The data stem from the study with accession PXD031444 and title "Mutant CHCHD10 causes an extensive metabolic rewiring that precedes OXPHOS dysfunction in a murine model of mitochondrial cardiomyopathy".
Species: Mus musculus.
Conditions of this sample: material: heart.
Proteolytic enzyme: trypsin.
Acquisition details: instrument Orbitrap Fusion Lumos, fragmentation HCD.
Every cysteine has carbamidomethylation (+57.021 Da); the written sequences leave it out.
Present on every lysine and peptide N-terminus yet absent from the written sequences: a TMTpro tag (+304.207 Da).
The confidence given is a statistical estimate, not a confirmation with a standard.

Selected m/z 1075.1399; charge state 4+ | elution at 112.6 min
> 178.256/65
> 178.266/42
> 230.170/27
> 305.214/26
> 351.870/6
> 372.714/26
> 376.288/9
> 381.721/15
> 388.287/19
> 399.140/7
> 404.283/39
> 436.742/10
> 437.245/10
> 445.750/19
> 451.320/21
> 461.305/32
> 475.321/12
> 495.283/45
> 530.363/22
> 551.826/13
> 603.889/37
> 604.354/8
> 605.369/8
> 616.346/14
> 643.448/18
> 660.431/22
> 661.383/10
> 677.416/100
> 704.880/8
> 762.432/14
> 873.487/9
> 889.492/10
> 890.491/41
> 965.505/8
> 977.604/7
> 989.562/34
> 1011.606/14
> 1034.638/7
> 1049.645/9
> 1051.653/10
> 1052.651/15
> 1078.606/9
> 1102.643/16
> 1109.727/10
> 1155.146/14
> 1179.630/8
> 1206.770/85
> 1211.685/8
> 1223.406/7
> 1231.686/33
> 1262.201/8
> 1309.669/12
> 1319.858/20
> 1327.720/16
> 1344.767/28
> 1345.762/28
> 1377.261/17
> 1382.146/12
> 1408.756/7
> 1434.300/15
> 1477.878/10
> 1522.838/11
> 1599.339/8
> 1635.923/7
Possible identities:
1) VAEGTQVLELPFKGDDITMVLILPKPEK: 99%
Modified residues: only the fixed ones; Molecular formula: C173[13C]28H334N36[15N]8O54S; Theoretical neutral mass: 4296.5165 Da; Intensity explained: 50%; Source protein: Antithrombin-III (Serpinc1, P32261); Protein positions: 296-323; Organism: Mus musculus
Explained peaks: 305.214 = cleaved tag, 376.288 = a1, 404.283 = b1, 451.320 = y1, 475.321 = b2, 530.363 = internal PK, 603.889 = y5++, 643.448 = internal LPK, 660.431 = y6++, 661.383 = b4, 677.416 = y3, 762.432 = b5, 890.491 = b6, 989.562 = b7, 1102.643 = b8, 1109.727 = y4, 1206.770 = y5, 1231.686 = b9, 1319.858 = y6, 1344.767 = b10, 1345.762 = b10 isotope